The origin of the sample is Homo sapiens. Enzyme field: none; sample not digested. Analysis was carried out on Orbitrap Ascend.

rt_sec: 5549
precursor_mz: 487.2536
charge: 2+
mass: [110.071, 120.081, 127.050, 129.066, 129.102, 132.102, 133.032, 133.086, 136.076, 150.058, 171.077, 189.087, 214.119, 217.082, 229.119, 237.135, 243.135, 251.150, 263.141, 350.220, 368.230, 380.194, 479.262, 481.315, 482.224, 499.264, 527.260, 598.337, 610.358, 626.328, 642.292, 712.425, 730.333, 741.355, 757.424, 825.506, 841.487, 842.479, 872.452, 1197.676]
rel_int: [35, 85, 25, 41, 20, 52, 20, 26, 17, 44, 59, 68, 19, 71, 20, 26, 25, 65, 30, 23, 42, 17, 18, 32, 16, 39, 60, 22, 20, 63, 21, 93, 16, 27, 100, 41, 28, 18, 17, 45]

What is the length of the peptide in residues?
Peptide length = 8 residues.

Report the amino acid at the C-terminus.
L/I, leucine or isoleucine.

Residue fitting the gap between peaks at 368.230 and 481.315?
Difference 113.085, in line with leucine or isoleucine (L/I) (residue mass 113.084).

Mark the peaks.
mz,ion
132.102,y1 +L
368.230,y3 +HV
481.315,y4 +L
610.358,y5 +E
757.424,y6 +F
872.452,y7 +D
217.082,b2 +TD
350.220,y3-H2O
189.087,a2
380.194,int. ELH
479.262,int. ELHV
527.260,int. FELH
110.071,imm(H)
120.081,imm(F)

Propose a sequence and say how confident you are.
TDFELHVL
Posterior probability: 99%

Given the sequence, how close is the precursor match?
Calc. m/z 487.2531, error +1.0 ppm.

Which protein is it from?
SWI/SNF-related matrix-associated actin-dependent regulator of chromatin subfamily A containing DEAD/H box 1 (SMARCAD1, Q9H4L7), residues 826 to 833.

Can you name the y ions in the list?
y1, y3, y4, y5, y6 and y7.